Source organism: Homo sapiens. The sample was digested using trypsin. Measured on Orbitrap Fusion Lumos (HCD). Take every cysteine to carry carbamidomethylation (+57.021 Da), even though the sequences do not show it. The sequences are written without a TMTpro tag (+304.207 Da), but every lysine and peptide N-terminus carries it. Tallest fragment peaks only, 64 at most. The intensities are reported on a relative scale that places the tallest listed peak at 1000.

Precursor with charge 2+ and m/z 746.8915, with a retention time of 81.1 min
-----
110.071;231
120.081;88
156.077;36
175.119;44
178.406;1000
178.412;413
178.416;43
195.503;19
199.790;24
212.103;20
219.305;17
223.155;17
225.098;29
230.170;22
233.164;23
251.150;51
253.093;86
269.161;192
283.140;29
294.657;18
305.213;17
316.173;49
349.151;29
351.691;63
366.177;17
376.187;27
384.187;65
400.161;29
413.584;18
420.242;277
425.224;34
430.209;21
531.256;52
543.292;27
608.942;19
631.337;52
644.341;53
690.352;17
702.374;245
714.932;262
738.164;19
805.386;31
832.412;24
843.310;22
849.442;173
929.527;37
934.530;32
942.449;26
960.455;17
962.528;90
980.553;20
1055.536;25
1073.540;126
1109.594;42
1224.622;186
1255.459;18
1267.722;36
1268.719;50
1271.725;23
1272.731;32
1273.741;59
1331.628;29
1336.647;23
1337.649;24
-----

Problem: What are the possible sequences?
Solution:
- DPNAFLFDHL, 99%

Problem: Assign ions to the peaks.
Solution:
imm(H) 110.071
imm(F) 120.081
y2-H2O 251.150
y2 269.161
internal-PNA 283.140
cleaved tag 305.213
y3-H2O 366.177
internal-LFD 376.187
y3 384.187
internal-FDH 400.161
b1 420.242
internal-PNAF 430.209
y4 531.256
internal-PNAFL 543.292
b3 631.337
y5 644.341
b4 702.374
b5-NH3 832.412
b5 849.442
a6 934.530
b6 962.528
y9-H2O 1055.536
y9 1073.540
b7 1109.594
b8 1224.622

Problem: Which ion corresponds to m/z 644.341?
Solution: Ion: y5. m/z: 644.341. Corresponds to the last 5 residues (LFDHL), charge 1+.